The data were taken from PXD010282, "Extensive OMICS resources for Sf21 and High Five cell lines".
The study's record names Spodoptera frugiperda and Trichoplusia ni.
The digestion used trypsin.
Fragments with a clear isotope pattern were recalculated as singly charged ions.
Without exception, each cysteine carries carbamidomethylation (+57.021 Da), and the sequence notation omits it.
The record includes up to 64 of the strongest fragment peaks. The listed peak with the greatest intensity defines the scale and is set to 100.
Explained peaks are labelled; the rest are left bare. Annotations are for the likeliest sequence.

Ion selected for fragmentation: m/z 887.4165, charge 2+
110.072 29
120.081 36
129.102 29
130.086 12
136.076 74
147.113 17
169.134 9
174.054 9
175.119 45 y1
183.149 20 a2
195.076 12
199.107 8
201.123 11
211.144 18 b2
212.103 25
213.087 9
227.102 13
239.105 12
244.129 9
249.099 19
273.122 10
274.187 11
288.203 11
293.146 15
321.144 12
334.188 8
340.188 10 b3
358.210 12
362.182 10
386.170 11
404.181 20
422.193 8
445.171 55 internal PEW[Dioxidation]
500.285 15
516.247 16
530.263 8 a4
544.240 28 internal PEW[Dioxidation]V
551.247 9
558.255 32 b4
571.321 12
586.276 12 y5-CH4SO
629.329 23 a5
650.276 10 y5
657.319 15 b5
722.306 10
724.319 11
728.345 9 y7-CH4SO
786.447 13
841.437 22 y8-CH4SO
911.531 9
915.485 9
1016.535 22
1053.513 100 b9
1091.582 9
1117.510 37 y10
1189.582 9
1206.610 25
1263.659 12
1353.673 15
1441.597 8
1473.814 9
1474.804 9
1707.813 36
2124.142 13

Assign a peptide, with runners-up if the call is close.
{"LPEW[Dioxidation]VPDIAAPACM[Oxidation]R": 0.85, "something else": 0.15}

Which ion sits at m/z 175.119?
The ion at m/z 175.119 is y1, corresponding to the last residue (R), charge 1+.

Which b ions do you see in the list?
b2, b3, b4, b5 and b9.

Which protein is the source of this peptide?
Lateral signaling target protein 2 homolog (LOC118270289, A0A9R0DWL9, Spodoptera frugiperda), residues 1046 to 1060; it is shared, with other genes numbering 1.